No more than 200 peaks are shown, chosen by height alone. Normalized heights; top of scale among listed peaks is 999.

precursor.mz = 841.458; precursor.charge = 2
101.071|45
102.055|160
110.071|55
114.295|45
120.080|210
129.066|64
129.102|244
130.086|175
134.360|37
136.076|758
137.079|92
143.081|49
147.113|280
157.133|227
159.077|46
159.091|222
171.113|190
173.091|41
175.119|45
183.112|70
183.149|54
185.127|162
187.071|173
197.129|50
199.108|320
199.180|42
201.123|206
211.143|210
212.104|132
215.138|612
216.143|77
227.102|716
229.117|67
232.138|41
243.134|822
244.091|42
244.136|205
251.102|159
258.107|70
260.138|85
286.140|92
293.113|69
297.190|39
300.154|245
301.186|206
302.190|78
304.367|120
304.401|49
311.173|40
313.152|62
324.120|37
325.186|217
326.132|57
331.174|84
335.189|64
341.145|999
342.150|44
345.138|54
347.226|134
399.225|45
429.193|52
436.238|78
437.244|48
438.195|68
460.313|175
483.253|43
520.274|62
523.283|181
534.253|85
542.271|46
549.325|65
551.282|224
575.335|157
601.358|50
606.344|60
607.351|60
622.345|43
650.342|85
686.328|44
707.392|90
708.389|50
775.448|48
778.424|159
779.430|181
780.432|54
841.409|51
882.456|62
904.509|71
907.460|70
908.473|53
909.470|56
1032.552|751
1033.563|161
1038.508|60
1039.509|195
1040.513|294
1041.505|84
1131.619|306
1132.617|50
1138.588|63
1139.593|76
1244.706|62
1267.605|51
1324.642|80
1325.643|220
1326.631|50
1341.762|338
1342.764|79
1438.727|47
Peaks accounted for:
147.11  y1 +K
347.23  y3 +SL
460.31  y4 +L
575.34  y5 +D
775.45  y7 +SI
904.51  y8 +E
1032.55  y10 +GA
1131.62  y11 +V
1244.71  y12 +L
1341.76  y13 +P
227.10  b2 +PE
341.15  b3 +N
438.20  b4 +P
551.28  b5 +L
650.34  b6 +V
778.42  b8 +GA
907.46  b9 +E
129.10  y1-H2O
130.09  y1-NH3
324.12  b3-NH3
534.25  b5-NH3
199.11  a2
313.15  a3
523.28  a5
258.11  int. GAE
325.19  int. NPL
345.14  int. GAES
102.06  Imm-E
342.15  b3 isotope
1033.56  y10 isotope
1132.62  y11 isotope
1342.76  y13 isotope
Call: PENPLVGAESIDLSLK (0.99)
PTMs: none | Molecular formula: C74H124N18O26 | Theoretical neutral mass: 1680.8934 Da | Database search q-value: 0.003 | From protein: Uncharacterized protein (PCOR1329_LOCUS35078, A0ABN9T397) | Precursor neutral mass: 1680.901 Da | Peptide ends: one end was not made by the enzyme | Residues the ladder does not order: P1-E2, G7-A8, S10-I11, S14-L15

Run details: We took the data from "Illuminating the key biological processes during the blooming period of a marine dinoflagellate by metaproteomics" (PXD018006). Sample species: Prorocentrum donghaiense. Sample details: material: cells (field phytoplankton); setting: coastal sea, dinoflagellate bloom area; extract: tryptic peptides, high-pH reversed-phase fraction. Proteolysis: trypsin. Fragmentation by HCD; spectra measured on Q Exactive HF.